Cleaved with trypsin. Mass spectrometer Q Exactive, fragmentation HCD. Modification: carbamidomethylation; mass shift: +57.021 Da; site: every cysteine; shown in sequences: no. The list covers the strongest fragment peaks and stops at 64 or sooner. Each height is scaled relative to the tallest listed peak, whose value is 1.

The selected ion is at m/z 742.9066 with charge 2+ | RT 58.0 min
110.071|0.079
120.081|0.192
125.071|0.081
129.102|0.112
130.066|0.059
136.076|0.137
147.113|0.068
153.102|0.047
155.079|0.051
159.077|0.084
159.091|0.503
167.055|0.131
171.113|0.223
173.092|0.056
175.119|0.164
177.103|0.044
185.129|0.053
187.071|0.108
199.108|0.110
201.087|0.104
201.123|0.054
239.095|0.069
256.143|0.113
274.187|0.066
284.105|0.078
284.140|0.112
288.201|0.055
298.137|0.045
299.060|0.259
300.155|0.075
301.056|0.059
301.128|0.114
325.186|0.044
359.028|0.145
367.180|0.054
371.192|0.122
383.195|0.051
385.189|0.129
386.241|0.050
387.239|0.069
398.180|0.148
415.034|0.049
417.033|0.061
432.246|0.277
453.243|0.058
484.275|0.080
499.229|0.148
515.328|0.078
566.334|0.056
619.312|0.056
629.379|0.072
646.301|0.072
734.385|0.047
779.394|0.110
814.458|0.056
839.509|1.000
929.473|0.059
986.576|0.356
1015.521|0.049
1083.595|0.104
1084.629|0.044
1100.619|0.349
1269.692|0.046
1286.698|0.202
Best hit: TPWNFPINQIVR - 99%
Mods: none
Formula: C70H105N19O17
Monoisotopic mass: 1483.7936 Da
Intensity explained: 57%
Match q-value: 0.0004
Observed mass: 1483.799 Da
Specificity: one end was not made by the enzyme
Explained peaks:
110.071|0.079 none
120.081|0.192 immonium F
125.071|0.081 none
129.102|0.112 none
130.066|0.059 none
136.076|0.137 none
147.113|0.068 none
153.102|0.047 none
155.079|0.051 none
159.077|0.084 none
159.091|0.503 immonium W
167.055|0.131 none
171.113|0.223 a2+
173.092|0.056 none
175.119|0.164 y1+
177.103|0.044 none
185.129|0.053 none
187.071|0.108 none
199.108|0.110 b2+
201.087|0.104 none
201.123|0.054 none
239.095|0.069 none
256.143|0.113 int PW-CO
274.187|0.066 y2+
284.105|0.078 none
284.140|0.112 int PW
288.201|0.055 none
298.137|0.045 none
299.060|0.259 none
300.155|0.075 none
301.056|0.059 none
301.128|0.114 int WN
325.186|0.044 int PIN
359.028|0.145 none
367.180|0.054 b3-H2O+
371.192|0.122 none
383.195|0.051 none
385.189|0.129 b3+
386.241|0.050 none
387.239|0.069 none
398.180|0.148 int PWN
415.034|0.049 none
417.033|0.061 none
432.246|0.277 none
453.243|0.058 int PINQ
484.275|0.080 none
499.229|0.148 b4+
515.328|0.078 y4+
566.334|0.056 none
619.312|0.056 none
629.379|0.072 none
646.301|0.072 b5+
734.385|0.047 parent-NH3++
779.394|0.110 none
814.458|0.056 none
839.509|1.000 y7+
929.473|0.059 none
986.576|0.356 y8+
1015.521|0.049 none
1083.595|0.104 y9-NH3+
1084.629|0.044 none
1100.619|0.349 y9+
1269.692|0.046 none
1286.698|0.202 y10+